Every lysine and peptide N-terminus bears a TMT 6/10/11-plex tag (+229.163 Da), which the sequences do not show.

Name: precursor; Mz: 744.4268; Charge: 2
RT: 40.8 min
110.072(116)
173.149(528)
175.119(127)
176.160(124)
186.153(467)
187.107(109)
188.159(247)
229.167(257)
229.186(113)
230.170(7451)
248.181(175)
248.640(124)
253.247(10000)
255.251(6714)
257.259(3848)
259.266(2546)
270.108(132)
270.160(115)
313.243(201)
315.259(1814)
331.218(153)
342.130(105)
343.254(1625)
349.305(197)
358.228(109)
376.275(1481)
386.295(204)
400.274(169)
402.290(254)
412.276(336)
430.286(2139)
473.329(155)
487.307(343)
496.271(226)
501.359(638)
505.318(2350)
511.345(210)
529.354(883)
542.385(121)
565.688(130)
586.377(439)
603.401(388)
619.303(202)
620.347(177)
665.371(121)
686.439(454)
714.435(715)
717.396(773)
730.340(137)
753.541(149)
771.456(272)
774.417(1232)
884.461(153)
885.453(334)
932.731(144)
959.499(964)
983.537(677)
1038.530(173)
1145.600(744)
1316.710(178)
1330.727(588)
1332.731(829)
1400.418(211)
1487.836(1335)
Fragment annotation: 376.275 y1, 505.318 y2, 620.347 y3, 717.396 y4, 774.417 y5, 959.499 y7, 1145.600 y9, 343.254 b1, 430.286 b2, 529.354 b3, 586.377 b4, 714.435 b5, 771.456 b6, 983.537 b8, 487.307 y2-H2O, 884.461 y6-H2O, 885.453 y6-NH3, 412.276 b2-H2O, 511.345 b3-H2O, 315.259 a1, 402.290 a2, 501.359 a3, 686.439 a5, 270.108 GPD internal, 342.130 PDE internal, 230.170 intact tag
Candidate: ISVGQGPDEK [0.99]
Calculated monoisotopic mass: 1486.8397 Da
Mass error: -0.4 ppm
Observed mass: 1486.839 Da
Order not shown by the fragments: none

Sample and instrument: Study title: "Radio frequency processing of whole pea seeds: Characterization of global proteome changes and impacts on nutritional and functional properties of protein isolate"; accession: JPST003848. Sample: Lathyrus oleraceus subsp. oleraceus. Recorded for this sample: material: seed protein isolate. Digested with trypsin. These spectra were measured on Q Exactive.